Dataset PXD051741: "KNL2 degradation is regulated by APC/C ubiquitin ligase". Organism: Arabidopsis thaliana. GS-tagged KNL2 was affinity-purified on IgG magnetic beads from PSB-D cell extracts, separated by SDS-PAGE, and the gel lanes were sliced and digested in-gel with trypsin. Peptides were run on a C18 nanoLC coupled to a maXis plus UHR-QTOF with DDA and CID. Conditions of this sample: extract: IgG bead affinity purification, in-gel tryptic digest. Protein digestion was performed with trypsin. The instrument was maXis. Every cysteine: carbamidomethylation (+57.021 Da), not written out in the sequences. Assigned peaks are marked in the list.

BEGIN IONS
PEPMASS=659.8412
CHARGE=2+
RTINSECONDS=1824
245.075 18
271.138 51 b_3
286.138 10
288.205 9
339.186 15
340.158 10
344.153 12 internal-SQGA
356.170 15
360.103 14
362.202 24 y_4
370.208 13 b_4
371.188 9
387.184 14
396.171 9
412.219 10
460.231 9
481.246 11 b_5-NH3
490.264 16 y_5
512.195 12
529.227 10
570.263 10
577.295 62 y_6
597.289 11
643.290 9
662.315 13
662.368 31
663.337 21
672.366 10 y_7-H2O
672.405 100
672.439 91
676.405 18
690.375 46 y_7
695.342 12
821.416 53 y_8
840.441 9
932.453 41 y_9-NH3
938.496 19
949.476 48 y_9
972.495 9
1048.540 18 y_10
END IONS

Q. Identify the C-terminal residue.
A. Residue: lysine (K).

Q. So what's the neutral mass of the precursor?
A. Evaluating 2 × (m/z − 1.00728) gives 1317.668 Da.

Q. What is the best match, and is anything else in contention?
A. GVNVQMISQGASK (secure, 99%)

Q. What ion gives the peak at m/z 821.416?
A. m/z 821.416 represents y_8, namely the last 8 residues (MISQGASK), charge 1+.

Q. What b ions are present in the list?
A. b3 and b4.

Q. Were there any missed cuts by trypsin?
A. No missed cleavages.